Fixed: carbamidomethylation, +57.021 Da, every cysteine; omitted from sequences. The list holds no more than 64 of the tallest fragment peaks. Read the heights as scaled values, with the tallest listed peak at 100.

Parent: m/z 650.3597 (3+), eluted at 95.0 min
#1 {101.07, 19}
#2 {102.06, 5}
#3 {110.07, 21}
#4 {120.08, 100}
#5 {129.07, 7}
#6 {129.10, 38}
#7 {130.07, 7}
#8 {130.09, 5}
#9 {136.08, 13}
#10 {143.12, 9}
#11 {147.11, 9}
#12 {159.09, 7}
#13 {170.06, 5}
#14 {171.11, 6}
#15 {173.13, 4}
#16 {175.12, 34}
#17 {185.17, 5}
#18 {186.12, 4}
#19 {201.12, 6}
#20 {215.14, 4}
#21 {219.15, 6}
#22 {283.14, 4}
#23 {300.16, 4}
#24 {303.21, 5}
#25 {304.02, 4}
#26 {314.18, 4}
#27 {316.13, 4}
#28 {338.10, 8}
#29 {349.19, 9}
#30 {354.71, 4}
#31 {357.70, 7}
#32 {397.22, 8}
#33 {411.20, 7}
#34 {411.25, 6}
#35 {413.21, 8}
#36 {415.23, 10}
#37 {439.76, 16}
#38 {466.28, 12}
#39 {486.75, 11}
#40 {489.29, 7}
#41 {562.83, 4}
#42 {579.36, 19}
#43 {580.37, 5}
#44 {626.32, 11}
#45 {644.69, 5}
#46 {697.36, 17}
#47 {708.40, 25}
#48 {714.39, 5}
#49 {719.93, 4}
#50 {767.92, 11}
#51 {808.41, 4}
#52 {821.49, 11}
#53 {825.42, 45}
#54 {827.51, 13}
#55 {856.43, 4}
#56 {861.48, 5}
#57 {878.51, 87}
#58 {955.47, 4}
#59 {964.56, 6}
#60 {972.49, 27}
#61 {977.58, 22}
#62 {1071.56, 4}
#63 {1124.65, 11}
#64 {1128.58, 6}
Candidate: KGQTPGGAQFVGLELYKR - 0.99
Elemental formula: C88H141N25O25
Theoretical neutral mass: 1948.0530 Da
Error: +2.2 ppm
Matched intensity: 77%
Precursor neutral mass: 1948.057 Da
Annotation:
- 120.08: Imm-F
- 878.51: y7
- 825.42: b9
- 175.12: y1
- 972.49: b10
- 708.40: y5
- 977.58: y8
- 101.07: Imm-Q
- 579.36: y4
- 697.36: b8
- 439.76: y7^2+
- 136.08: Imm-Y
- 466.28: y3
- 626.32: b7
- 821.49: y6
- 486.75: b10^2+
- 767.92: y14^2+
- 1124.65: y9
- 415.23: b4
- 349.19: b8^2+
- 143.12: GL-28 internal
- 397.22: b4-18
- 413.21: b9^2+
- 489.29: y8^2+
- 411.20: PGGAQ internal
- 129.07: GA internal
- 1128.58: b12
- 171.11: GL internal
- 411.25: y6^2+
- 303.21: y2
- 102.06: Imm-E
- 644.69: p-17^3+
- 861.48: y7-17
- 314.18: b3
- 562.83: y9^2+
- 186.12: b2
- 1071.56: b11
- 283.14: PGGA internal
- 955.47: b10-17
- 354.71: y5^2+

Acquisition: The sample originates from Homo sapiens. Sample details: strain: primary erythroid progenitor (CFU-E) cells; material: whole cell lysate; clinical group: healthy donor; treatment: unstimulated, growth factor deprived; method: label-free LC-MS/MS, Q Exactive. Cleaved with trypsin. Tandem mass spectra were obtained by HCD.